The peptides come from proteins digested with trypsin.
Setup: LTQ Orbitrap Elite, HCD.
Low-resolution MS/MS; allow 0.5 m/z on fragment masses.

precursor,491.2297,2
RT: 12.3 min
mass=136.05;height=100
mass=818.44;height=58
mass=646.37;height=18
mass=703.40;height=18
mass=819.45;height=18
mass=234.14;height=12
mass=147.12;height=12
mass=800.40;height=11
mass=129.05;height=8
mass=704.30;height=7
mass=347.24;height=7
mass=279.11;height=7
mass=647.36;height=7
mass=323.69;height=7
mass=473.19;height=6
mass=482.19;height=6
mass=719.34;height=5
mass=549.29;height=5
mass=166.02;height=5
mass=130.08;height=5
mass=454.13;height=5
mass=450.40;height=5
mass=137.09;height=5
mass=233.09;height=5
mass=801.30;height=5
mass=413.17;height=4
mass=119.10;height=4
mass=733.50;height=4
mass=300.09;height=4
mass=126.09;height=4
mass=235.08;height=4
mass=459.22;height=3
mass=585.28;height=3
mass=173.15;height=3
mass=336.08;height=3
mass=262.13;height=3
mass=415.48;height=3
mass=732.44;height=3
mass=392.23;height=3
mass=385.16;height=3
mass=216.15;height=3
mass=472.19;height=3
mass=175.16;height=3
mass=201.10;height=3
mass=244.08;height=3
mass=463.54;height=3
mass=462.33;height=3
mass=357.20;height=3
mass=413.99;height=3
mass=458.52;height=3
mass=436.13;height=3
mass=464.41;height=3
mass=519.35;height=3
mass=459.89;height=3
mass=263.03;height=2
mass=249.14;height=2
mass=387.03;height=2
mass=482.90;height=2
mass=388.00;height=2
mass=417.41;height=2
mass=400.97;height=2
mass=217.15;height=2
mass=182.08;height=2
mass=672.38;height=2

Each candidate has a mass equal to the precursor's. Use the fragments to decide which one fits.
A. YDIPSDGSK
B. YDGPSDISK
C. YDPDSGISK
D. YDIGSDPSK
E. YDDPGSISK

Selected: B, YDGPSDISK. Count the b and y ions that match: 6 for A, 11 for B, 6 for C, 6 for D and 7 for E.

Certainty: 99%
Labelled peaks: y1 (147.12); y2-H2O (216.15); y2 (234.14); b2 (279.11); b3 (336.08); y3 (347.24); y4 (462.33); y5 (549.29); y6 (646.37); y6 M+1 (647.36); y7 (703.40); y7 M+1 (704.30); y8-H2O (800.40); y8 (818.44); y8 M+1 (819.45)